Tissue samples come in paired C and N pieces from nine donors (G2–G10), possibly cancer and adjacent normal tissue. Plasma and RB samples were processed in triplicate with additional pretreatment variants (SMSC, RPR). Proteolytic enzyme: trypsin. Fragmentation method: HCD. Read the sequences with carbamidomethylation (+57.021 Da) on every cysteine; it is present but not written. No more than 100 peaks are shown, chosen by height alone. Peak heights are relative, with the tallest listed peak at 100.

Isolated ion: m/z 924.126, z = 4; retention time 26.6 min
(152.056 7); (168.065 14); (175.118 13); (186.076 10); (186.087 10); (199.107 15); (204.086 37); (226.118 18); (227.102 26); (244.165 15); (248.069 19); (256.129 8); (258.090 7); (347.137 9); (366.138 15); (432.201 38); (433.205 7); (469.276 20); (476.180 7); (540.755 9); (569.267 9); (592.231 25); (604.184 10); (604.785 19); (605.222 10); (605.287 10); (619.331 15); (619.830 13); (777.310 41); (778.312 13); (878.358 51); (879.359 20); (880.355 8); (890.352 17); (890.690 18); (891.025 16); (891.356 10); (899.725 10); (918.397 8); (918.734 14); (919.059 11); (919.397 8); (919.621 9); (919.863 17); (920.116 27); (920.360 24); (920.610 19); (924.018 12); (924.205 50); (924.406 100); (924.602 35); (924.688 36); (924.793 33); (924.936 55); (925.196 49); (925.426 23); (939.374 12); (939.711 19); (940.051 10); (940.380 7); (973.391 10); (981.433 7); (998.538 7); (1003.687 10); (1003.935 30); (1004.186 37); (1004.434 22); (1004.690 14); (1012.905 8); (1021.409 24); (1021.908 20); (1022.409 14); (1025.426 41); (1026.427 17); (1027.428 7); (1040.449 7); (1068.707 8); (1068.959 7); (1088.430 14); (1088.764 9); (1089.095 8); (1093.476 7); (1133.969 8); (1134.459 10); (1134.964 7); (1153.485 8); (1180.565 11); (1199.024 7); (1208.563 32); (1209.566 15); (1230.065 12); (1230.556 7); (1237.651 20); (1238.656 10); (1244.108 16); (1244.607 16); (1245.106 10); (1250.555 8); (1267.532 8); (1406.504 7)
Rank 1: LASGQGCEPCACDPHNSLSPQCNQFTGQCPCR (90%)
Modifications: only the fixed ones | Cleavages seen: 11 of 31 | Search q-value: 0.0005 | Neutral mass: 3692.475 Da | Order not fixed by the main ion series: L1-D13, P14-S19, P20-Q21, G27-Q28, P30-C31
Identified fragments:
175.12 y1
432.20 y3
592.23 y4
777.31 y6
878.36 y7
1025.43 y8
1153.49 y9
1267.53 y10
1406.50 b13
1021.41 b19++
1133.97 b21++
244.17 a3
919.62 parent-H2O++++
919.86 parent-NH3++++
604.18 int(PCACD)
433.21 y3 13C
778.31 y6 13C
879.36 y7 13C
880.36 y7 13C2
920.12 parent-NH3++++ 13C
920.36 parent-NH3++++ 13C2
920.61 parent-NH3++++ 13C3
1021.91 b19++ 13C
1022.41 b19++ 13C2
1026.43 y8 13C
1027.43 y8 13C2